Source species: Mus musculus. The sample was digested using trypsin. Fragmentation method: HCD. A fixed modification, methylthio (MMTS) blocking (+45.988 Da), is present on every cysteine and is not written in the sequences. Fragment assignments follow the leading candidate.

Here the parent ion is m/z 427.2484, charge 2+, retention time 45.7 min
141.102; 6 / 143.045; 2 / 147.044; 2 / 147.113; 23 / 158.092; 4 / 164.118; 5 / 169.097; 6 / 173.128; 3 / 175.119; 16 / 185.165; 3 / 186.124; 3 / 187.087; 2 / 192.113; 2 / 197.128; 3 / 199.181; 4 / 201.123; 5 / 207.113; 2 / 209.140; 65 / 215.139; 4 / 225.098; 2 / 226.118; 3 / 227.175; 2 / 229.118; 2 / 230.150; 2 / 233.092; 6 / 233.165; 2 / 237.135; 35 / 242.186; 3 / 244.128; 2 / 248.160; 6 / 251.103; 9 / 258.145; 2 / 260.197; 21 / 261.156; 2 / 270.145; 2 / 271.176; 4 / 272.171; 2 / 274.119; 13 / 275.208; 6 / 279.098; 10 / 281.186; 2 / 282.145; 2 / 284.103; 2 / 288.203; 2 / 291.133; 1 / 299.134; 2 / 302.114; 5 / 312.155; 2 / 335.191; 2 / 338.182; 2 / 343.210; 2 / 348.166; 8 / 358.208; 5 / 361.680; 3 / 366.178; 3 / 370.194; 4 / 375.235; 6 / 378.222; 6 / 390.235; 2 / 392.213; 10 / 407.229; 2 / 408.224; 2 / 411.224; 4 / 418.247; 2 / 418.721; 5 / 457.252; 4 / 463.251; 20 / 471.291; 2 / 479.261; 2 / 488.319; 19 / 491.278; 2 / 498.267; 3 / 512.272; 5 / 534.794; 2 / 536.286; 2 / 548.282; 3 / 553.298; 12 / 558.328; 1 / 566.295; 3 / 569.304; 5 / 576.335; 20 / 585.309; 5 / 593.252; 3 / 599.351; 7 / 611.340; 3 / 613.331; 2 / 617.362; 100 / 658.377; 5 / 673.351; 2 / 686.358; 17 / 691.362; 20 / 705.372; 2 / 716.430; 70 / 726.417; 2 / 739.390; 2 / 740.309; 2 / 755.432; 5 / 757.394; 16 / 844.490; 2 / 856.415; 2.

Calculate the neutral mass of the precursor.
852.482 Da, where the mass equals 2 times (m/z − 1.00728).

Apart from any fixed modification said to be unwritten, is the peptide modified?
No, none.

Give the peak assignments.
- 617.362: y5
- 716.430: y6
- 209.140: a2
- 237.135: b2
- 488.319: y4
- 175.119: y1
- 348.166: b3-H2O
- 599.351: y5-H2O
- 375.235: y3
- 358.208: y3-NH3
- 201.123: int. IS
- 158.092: y1-NH3
- 271.176: y2-NH3
- 566.295: b5
- 366.178: b3
- 548.282: b5-H2O
- 173.128: int. IS-CO
- 418.247: p-H2O++
- 229.118: int. VE
- 479.261: b4
- 338.182: a3
- 288.203: y2
- 471.291: y4-NH3

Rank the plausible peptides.
HVEISIR
ID confidence: 0.99
Other contenders: none

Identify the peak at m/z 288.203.
You are looking at y2 at m/z 288.203, which corresponds to the last 2 residues (IR), charge 1+.

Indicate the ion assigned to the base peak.
m/z 617.362 represents y5, namely the last 5 residues (EISIR), charge 1+.